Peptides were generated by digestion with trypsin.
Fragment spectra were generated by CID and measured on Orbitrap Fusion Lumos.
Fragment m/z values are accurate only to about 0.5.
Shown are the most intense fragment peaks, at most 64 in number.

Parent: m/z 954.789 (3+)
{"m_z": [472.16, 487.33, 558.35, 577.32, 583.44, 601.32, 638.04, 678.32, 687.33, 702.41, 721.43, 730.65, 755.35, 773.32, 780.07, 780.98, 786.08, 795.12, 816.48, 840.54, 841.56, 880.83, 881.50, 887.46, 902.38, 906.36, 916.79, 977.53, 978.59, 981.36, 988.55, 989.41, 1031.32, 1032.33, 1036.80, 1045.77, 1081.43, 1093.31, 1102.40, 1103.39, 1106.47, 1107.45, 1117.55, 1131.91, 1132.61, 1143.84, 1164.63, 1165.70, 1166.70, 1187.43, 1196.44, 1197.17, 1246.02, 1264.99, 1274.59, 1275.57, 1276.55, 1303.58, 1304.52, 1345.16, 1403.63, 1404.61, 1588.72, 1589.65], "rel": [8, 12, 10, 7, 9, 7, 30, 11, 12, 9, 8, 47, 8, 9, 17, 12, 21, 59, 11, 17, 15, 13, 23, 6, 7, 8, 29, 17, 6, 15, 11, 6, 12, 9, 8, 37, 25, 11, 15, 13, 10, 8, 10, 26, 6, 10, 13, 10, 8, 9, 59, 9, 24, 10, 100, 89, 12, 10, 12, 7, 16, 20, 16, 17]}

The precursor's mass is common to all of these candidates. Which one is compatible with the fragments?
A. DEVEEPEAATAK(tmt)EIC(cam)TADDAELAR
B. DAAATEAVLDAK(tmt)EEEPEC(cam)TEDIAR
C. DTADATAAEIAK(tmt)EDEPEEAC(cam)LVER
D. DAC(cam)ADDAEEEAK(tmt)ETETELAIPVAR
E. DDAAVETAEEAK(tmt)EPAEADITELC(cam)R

E, peptide DDAAVETAEEAK(tmt)EPAEADITELC(cam)R. The b and y ions that match come to 0 for A, 2 for B, 4 for C, 3 for D and 30 for E.

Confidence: 99%
What each peak is: y4 (577.32) | y5 (678.32) | y7 (906.36) | y8 (977.53) | y9 (1106.47) | y11 (1274.59) | y11 2+ (638.04) | y12 (1403.63) | y13 2+ (880.83) | y15 2+ (981.36) | y16 2+ (1045.77) | y17 2+ (1081.43) | y18 2+ (1131.91) | y19 2+ (1196.44) | y20 2+ (1246.02) | b5 (472.16) | b6 (601.32) | b8 (773.32) | b9 (902.38) | b10 (1031.32) | b11 (1102.40) | b12 2+ (730.65) | b13 (1588.72) | b13 2+ (795.12) | b19 2+ (1093.31) | b20 2+ (1143.84) | b22 2+ (1264.99) | b8-H2O (755.35) | b12-H2O 2+ (721.43) | b13-H2O 2+ (786.08) | y12 2+ or b7 (702.41) | y14 2+ or y23 3+ (916.79) | y8 13C (978.59) | b10 13C (1032.33) | b11 13C (1103.39) | y9 13C (1107.45) | y11 13C (1275.57) | b13 13C (1589.65)